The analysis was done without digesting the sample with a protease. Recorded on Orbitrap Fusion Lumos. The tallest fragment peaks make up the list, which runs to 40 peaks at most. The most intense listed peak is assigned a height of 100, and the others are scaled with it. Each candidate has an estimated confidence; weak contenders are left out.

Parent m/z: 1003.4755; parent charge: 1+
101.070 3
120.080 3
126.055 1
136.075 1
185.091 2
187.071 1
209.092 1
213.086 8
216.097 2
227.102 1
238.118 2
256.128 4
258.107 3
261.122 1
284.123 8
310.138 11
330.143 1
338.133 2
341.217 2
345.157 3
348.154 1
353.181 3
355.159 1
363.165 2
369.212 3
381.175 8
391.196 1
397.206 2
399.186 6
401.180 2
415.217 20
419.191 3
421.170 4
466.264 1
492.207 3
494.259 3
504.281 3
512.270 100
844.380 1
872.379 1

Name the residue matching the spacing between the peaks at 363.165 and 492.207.
The residue matching the gap of 129.042 is glutamate (E), residue mass 129.043.

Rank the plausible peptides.
FSQEPPDAL
ID confidence: almost certain

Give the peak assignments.
ion	m/z
y4	415.217
y5	512.270
b3	363.165
b4	492.207
b8	872.379
y4-H2O	397.206
y5-H2O	494.259
a8	844.380
int(PD-CO)	185.091
int(DA)	187.071
int(EP-H2O)	209.092
int(PD)	213.086
int(SQ)	216.097
int(EP)	227.102
int(QE)	258.107
int(PDA)	284.123
int(PPD)	310.138
int(QEP)	355.159
int(PPDA)	381.175
imm Q	101.070
imm F	120.080

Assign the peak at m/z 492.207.
The ion at m/z 492.207 is b4, corresponding to the first 4 residues (FSQE), charge 1+.

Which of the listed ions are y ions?
y4 and y5.

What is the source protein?
Sentrin-specific protease 6 (SENP6, Q9GZR1, Homo sapiens), residues 424 to 432.